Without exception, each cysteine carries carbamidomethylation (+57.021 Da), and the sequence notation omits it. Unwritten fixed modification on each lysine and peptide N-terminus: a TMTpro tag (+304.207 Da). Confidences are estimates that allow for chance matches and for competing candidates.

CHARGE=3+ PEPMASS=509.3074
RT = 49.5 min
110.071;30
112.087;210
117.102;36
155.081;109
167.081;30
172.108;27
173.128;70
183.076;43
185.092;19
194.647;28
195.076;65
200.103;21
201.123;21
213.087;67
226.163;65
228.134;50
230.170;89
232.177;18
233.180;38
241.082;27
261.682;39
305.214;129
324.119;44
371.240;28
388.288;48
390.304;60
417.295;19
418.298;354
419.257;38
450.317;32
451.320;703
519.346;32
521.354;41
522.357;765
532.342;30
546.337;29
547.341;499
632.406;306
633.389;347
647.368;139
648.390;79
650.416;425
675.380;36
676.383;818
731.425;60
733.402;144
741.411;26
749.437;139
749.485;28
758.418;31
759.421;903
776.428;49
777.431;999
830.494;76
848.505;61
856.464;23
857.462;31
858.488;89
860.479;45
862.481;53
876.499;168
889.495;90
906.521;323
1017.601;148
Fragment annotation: 777.431 [b4] | 759.421 [b4-H2O] | 676.383 [b3] | 522.357 [y2] | 451.320 [y1] | 547.341 [b2] | 650.416 [y3] | 418.298 [b1] | 633.389 [y3-NH3] | 632.406 [y3-H2O] | 876.499 [b5] | 749.437 [a4] | 305.214 [whole tag] | 858.488 [b5-H2O] | 648.390 [a3] | 173.128 [int(TV-CO)] | 226.163 [y1^2+] | 848.505 [a5] | 390.304 [a1] | 228.134 [int(VQ)] | 261.682 [y2^2+] | 519.346 [a2] | 749.485 [y4] | 172.108 [int(QA-CO)] | 201.123 [int(TV)] | 200.103 [int(QA)]
Candidate sequences:
1) LEETVQAK (99%)
Modified residues: only the fixed ones | Formula: C55[13C]14H118N12[15N]4O21 | Theoretical neutral mass: 1524.9009 Da | Error: -0.3 ppm | Protein's organism: Rattus norvegicus | Measured neutral mass: 1524.900 Da

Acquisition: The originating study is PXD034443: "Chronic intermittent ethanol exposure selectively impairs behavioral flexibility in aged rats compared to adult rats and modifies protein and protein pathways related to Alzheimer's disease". The sample originates from Rattus norvegicus. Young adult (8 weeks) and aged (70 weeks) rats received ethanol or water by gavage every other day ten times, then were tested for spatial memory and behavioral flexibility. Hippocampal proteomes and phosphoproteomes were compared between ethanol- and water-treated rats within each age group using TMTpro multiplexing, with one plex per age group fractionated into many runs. Conditions of this sample: material: hippocampus; time: young adult (8 weeks old at start); tmt mix: ethanol gavage and water gavage rats; fraction: 22. The digestion used trypsin. Instrument used: Q Exactive HF.